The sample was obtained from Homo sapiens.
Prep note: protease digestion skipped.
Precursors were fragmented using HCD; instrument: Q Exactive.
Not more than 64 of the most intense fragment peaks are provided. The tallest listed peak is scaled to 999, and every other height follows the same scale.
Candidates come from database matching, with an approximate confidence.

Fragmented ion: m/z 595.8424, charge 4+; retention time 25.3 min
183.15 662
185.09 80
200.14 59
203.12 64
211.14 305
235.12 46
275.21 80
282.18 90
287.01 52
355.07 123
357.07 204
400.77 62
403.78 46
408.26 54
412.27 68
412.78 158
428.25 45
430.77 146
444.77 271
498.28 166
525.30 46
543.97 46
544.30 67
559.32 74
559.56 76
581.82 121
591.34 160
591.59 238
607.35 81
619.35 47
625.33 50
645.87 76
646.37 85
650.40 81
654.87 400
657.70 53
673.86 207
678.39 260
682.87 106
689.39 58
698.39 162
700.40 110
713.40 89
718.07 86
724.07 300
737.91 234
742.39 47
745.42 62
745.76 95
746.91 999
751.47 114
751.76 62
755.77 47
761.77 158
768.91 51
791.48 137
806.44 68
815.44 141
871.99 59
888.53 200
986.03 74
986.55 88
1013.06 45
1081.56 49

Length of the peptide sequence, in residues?
Number of residues: 20.

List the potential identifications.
{"PLAKDLLHPSPEEEKRKHKK": "confident, 99%"}

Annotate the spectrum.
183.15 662 a2
185.09 80 internal PS
200.14 59 internal AK
203.12 64 unknown
211.14 305 b2
235.12 46 internal HP
275.21 80 y2
282.18 90 b3
287.01 52 unknown
355.07 123 unknown
357.07 204 unknown
400.77 62 unknown
403.78 46 unknown
408.26 54 unknown
412.27 68 y3
412.78 158 y6^2+
428.25 45 internal LAKD
430.77 146 unknown
444.77 271 b8^2+
498.28 166 y12^3+
525.30 46 b5
543.97 46 y13^3+
544.30 67 y13^3+ isotope
559.32 74 unknown
559.56 76 unknown
581.82 121 unknown
591.34 160 precursor-H2O^4+
591.59 238 precursor-NH3^4+
607.35 81 unknown
619.35 47 y15^3+
625.33 50 unknown
645.87 76 y10-H2O^2+
646.37 85 y10-NH3^2+
650.40 81 unknown
654.87 400 y10^2+
657.70 53 y16^3+
673.86 207 unknown
678.39 260 unknown
682.87 106 unknown
689.39 58 y11-H2O^2+
698.39 162 y11^2+
700.40 110 y17^3+
713.40 89 unknown
718.07 86 unknown
724.07 300 y18^3+
737.91 234 y12-H2O^2+
742.39 47 unknown
745.42 62 b19^3+
745.76 95 b19^3+ isotope
746.91 999 y12^2+
751.47 114 b7
751.76 62 unknown
755.77 47 unknown
761.77 158 y19^3+
768.91 51 unknown
791.48 137 unknown
806.44 68 y13-H2O^2+
815.44 141 y13^2+
871.99 59 y14^2+
888.53 200 b8
986.03 74 y16^2+
986.55 88 unknown
1013.06 45 unknown
1081.56 49 unknown

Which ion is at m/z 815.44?
Assignment for m/z 815.44: y13^2+, i.e. the last 13 residues (HPSPEEEKRKHKK), charge 2+.

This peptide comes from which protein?
Small ribosomal subunit protein eS27 (RPS27, P42677), residues 2 to 21.

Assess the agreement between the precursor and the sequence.
Calculation gives m/z 595.8419, hence an error of +0.8 ppm.

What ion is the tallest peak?
m/z 746.91, ion y12^2+, the last 12 residues (PSPEEEKRKHKK), charge 2+.